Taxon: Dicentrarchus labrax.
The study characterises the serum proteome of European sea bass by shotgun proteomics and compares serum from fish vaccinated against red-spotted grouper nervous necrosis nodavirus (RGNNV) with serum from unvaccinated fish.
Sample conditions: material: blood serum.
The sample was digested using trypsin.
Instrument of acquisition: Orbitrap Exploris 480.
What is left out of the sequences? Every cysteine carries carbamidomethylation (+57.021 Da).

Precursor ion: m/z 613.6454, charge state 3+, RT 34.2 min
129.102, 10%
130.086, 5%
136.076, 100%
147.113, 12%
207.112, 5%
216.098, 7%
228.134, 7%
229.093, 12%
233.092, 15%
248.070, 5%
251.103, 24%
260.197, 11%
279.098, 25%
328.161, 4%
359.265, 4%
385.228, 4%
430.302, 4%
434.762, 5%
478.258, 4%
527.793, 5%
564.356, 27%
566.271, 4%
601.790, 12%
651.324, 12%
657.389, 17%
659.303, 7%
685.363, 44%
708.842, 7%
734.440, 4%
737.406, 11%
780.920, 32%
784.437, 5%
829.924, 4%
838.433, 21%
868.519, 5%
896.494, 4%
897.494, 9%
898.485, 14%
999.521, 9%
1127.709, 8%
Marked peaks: 129.10 -> y1-H2O | 130.09 -> y1-NH3 | 136.08 -> immonium Y | 147.11 -> y1 | 248.07 -> internal-SC | 251.10 -> a2 | 260.20 -> y2 | 279.10 -> b2 | 359.27 -> y3 | 430.30 -> y4 | 564.36 -> y10 2+ | 657.39 -> y12 2+ | 737.41 -> y13 2+ | 780.92 -> y14 2+ | 829.92 -> y15-NH3 2+ | 838.43 -> y15 2+ | 1127.71 -> y10
Putative IDs:
  YDSCGEPPRIPHAVIK - confident
Mods: only the fixed ones
Chemical formula: C81H127N23O24S
Theoretical neutral mass: 1837.9145 Da
Cleavages seen: 9 of 15
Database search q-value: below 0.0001
Source protein: Sushi domain-containing protein (LOC127362481, A0A8P4GD71)
Species: Dicentrarchus labrax
Residues whose order the peaks leave open: G5-E6, P7-H12